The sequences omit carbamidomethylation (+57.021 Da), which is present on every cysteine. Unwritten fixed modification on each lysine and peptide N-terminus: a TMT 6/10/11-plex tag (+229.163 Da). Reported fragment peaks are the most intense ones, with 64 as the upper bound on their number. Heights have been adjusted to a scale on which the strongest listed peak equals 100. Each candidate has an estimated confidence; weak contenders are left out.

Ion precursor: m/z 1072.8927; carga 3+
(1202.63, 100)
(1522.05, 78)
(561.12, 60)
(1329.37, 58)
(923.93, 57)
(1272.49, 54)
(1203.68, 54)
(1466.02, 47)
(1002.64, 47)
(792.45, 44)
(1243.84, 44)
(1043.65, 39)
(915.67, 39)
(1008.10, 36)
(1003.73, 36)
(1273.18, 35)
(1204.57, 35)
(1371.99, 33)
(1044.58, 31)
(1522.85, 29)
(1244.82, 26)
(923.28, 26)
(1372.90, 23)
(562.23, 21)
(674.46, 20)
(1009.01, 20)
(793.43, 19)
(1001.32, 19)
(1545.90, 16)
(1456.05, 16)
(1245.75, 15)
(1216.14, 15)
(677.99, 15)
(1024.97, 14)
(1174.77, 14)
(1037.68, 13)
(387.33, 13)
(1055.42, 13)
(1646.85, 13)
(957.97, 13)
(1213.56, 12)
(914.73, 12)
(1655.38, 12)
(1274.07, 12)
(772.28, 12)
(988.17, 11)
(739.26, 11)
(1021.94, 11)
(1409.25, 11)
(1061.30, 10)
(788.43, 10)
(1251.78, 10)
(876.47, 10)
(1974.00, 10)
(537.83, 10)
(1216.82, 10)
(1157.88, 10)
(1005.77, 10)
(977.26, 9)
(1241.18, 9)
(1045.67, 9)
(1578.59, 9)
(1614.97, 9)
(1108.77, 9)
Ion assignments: 674.46 (y5+), 915.67 (y7+), 1043.65 (y8+), 1243.84 (y10+), 1371.99 (y12+), 1008.10 (y18++), 1213.56 (y22++), 792.45 (b5+), 1002.64 (b7+), 1202.63 (b9+), 1545.90 (b12+), 1646.85 (b13+), 923.93 (b15++), 1974.00 (b17+), 1272.49 (b22++), 1522.05 (b26++), 914.73 (b15-H2O++), 1021.94 (b18-H2O++), 793.43 (b5+ isotope), 1003.73 (b7+ isotope), 1044.58 (y8+ isotope), 1203.68 (b9+ isotope), 1244.82 (y10+ isotope), 1372.90 (y12+ isotope)
First choice: VDAYNPIAEPDMTQAGASIQQLLCLLR
Probability correct: 0.90
Chemical formula: C137[13C]4H231N36[15N]O44S2
Calculated mass: 3215.6522 Da
Explained intensity: 55%
Cleavages seen: 11 of 26
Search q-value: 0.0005
Protein: Non-specific serine/threonine protein kinase (PAPYR_6851, A0ABQ8UK00)
Location: 506-532
Residues whose order the peaks leave open: V1-N5, P6-I7, A8-E9, P10-M12, Q14-A15, G16-A17, S18-I19, Q21-L22, L23-L26

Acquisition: Sample: Paratrimastix pyriformis. Proteolysis was carried out with trypsin. Fragment spectra were generated by CID and measured on Orbitrap Fusion. MS2 resolution: low (0.5 m/z tolerance).